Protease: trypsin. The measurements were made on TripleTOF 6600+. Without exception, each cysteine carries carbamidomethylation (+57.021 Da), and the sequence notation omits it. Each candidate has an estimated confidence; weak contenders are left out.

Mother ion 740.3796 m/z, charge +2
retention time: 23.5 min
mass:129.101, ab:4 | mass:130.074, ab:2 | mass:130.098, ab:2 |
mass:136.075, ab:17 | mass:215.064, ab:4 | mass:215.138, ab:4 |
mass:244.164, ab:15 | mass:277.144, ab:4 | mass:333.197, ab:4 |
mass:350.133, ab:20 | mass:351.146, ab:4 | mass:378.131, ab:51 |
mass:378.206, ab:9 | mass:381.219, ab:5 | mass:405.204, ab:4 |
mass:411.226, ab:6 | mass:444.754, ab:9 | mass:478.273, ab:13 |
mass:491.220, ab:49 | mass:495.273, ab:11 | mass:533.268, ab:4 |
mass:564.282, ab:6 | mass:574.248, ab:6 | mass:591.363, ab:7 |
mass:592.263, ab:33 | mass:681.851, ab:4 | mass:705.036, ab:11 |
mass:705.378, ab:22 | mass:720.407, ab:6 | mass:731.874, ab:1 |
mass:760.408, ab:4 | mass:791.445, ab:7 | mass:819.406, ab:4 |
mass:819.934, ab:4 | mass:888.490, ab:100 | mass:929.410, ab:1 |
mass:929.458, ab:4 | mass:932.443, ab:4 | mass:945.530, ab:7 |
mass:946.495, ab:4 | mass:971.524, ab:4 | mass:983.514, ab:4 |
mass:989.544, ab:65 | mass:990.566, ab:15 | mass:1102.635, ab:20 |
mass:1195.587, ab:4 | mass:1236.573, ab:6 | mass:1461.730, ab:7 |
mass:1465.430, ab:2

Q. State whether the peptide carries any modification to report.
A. Yes (acetylation on the N-terminus).

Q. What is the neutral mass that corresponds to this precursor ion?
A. It is 1478.745 Da, since (m/z − 1.00728) × 2 gives that value.

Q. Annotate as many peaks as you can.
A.
y2 +PK	244.164
y3 +H	381.219
y4 +P	478.273
y5 +L	591.363
y6 +E	720.407
y7 +A	791.445
y8 +P	888.490
y8++	444.754
y9 +T	989.544
y9++	495.273
y10 +L	1102.635
b2 +[+42.0106]-GD	215.064
b3 +Y	378.131
b4 +L	491.220
b5 +T	592.263
b11	1236.573
y9-H2O	971.524
y12-H2O++	681.851
b5-H2O	574.248
a3	350.133
parent-NH3++	731.874
internal-LT	215.138
internal-YLT	378.206
internal-PAEL	411.226
Y immonium	136.075

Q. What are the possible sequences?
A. [+42.0106]-GDYLTPAELPHPK
Conf.: 99%

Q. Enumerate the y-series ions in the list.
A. y2, y3, y4, y5, y6, y7, y8, y9 and y10.